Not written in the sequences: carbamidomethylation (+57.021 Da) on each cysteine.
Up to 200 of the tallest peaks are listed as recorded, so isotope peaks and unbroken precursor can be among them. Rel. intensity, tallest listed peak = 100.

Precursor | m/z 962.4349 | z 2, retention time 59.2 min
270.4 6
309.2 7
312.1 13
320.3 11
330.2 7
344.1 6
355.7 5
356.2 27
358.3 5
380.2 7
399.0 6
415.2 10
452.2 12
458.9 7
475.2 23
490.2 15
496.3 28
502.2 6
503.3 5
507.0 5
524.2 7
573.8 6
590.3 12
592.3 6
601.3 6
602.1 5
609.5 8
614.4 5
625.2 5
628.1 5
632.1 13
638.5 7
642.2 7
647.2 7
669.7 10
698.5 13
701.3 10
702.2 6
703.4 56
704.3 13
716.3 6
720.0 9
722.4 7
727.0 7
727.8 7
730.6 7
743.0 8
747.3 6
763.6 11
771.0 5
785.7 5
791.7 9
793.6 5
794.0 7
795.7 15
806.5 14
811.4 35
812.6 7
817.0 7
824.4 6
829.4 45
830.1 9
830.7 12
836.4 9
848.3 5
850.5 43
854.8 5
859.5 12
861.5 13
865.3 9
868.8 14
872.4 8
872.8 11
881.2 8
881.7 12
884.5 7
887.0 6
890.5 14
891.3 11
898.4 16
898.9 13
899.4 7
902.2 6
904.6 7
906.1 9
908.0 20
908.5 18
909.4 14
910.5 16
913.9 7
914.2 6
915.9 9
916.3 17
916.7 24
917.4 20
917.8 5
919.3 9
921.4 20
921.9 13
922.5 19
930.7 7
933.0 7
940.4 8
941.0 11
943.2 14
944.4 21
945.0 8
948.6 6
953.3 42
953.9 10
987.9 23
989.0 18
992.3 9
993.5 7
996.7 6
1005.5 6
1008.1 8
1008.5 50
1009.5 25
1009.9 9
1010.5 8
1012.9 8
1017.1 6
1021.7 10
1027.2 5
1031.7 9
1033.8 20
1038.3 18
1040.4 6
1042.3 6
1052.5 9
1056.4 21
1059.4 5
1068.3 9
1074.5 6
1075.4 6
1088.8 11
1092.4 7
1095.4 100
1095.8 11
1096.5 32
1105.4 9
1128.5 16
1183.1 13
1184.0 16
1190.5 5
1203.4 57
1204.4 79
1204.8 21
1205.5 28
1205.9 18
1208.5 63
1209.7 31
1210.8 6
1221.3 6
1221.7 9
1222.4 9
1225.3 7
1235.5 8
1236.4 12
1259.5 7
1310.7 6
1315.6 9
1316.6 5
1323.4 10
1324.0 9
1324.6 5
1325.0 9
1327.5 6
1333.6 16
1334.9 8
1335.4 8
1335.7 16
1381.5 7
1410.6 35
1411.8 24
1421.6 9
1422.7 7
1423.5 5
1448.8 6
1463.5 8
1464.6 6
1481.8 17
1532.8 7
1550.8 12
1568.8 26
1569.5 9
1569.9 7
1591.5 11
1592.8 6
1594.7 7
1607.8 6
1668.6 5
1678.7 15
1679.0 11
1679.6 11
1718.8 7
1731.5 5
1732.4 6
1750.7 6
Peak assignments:
1095.4  y11
1208.5  y12
703.4  y7
1008.5  y10
829.4  b9
850.5  y8
953.3  parent-H2O++
1410.6  y14
811.4  b9-H2O
1209.7  y12 iso1
356.2  b4
1568.8  y16
1009.5  y10 iso1
921.4  y9
1481.8  y15
898.4  b10-H2O or y18++
1678.7  b18
704.3  y7 iso1
1550.8  b16
415.2  a5
1221.7  b13
1421.6  b15
1422.7  b15 iso1
601.3  b7
1074.5  b12
1607.8  b17
716.3  b8
503.3  y5
1190.5  y12-H2O
Proposed sequence: GAQVSASDISSAM(ox)AEEGAAR [99%]
Formula: C75H126N24O33S
Calculated mass: 1922.8640 Da
Explained intensity: 29%
Backbone bonds with an ion: 14 of 19
Protein: Magnesium-protoporphyrin IX methyltransferase C-terminal domain-containing protein (AB1Y20_005546, A0AB34J4K5)
Taxon: Prymnesium parvum
Order not shown by the fragments: G1-V4, A14-E15, A19-R20

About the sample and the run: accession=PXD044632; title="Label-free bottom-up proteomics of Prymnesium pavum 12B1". Sample species: Prymnesium parvum. Experimental condition: strain: 12B1; material: lyophilized cell pellet; extract: tryptic peptides (urea/SDS lysate). For digestion, trypsin was used. The instrument in this experiment was Orbitrap Fusion; ions were fragmented by CID. Fragments were measured at unit resolution, so match them within 0.5 m/z.